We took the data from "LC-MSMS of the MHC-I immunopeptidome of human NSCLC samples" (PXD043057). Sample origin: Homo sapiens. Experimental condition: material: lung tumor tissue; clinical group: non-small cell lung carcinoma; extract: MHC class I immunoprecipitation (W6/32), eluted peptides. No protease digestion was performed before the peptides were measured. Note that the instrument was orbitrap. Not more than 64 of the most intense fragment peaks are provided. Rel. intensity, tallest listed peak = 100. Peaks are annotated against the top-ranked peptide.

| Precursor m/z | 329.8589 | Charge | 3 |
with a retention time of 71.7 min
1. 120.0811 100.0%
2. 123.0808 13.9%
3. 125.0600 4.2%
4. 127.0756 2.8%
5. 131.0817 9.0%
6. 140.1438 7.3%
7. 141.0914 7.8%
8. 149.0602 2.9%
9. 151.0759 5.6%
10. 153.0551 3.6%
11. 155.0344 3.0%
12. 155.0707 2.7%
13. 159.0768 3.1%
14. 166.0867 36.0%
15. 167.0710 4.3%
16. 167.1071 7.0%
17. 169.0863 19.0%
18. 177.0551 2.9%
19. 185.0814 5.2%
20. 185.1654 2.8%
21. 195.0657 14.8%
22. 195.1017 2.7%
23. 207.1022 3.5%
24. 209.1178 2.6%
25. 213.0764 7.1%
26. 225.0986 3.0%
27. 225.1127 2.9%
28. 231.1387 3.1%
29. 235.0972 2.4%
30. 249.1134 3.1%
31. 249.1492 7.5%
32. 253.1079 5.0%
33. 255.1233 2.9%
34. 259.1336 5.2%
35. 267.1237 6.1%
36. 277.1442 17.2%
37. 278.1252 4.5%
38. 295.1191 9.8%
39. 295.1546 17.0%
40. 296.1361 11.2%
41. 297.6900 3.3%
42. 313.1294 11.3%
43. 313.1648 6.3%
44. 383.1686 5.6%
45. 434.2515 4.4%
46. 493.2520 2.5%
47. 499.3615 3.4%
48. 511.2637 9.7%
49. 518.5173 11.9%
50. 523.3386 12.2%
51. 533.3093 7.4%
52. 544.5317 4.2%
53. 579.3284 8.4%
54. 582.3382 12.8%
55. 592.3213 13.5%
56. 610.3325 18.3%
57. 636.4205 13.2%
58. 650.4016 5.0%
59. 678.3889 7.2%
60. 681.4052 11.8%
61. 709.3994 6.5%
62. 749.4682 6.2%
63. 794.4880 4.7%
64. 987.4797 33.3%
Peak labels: 120.0811 = immonium F, 131.0817 = a2, 159.0768 = b2, 166.0867 = y1, 278.1252 = b3-H2O, 296.1361 = b3, 383.1686 = b4, 493.2520 = b5-H2O, 511.2637 = b5, 582.3382 = a6, 592.3213 = b6-H2O, 610.3325 = b6, 681.4052 = a7, 709.3994 = b7
Peptide call: SAHSKVVIF
Posterior probability: 99%
Runners-up: none
Modified residues: none
Chemical formula: C46H74N12O12
Error: -0.0 ppm
From protein: Ubiquitin-conjugating enzyme E2 variant 3 (UEVLD, Q8IX04)
Species: Homo sapiens
Order not shown by the fragments: S1-A2